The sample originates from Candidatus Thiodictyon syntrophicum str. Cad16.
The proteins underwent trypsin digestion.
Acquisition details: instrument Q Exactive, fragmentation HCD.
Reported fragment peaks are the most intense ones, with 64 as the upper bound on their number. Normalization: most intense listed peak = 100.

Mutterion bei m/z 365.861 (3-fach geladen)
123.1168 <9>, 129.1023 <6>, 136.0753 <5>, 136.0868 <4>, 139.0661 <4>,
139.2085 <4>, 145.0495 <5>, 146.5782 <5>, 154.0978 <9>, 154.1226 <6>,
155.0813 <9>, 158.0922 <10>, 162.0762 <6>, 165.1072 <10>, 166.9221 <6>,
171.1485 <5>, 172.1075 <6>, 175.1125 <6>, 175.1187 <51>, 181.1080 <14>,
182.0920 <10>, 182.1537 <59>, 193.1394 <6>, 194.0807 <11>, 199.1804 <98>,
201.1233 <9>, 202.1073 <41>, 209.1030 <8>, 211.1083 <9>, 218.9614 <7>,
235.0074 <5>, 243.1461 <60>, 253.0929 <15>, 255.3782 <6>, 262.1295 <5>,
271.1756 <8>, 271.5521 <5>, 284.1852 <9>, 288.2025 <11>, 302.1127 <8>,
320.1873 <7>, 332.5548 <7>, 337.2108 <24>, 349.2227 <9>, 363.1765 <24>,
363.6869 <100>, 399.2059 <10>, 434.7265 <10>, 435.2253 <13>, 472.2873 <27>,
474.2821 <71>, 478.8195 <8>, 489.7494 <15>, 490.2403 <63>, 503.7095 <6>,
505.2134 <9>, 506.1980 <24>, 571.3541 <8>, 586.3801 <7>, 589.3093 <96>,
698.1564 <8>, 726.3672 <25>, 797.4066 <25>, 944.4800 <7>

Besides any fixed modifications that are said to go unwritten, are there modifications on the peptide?
No reportable modification.

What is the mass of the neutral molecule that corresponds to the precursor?
Using (m/z − 1.00728) × 3, the mass is 1094.561 Da.

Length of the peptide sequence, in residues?
Length: 9 residues.

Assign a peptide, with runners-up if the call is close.
VQAAHDWIR - confident

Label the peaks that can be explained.
* 175.1187 = y1
* 288.2025 = y2
* 474.2821 = y3
* 589.3093 = y4
* 726.3672 = y5
* 363.6869 = y5++
* 797.4066 = y6
* 399.2059 = y6++
* 434.7265 = y7++
* 158.0922 = y1-NH3
* 489.7494 = y8-H2O++
* 211.1083 = b2-NH3
* 490.2403 = b5-NH3
* 271.1756 = a3
* 181.1080 = int. AH-CO
* 209.1030 = int. AH
* 253.0929 = int. HD
* 302.1127 = int. DW

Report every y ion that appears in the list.
y1, y2, y3, y4, y5, y6 and y7.

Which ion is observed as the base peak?
The peak at m/z 363.6869 is y5++: the last 5 residues (HDWIR), charge 2+.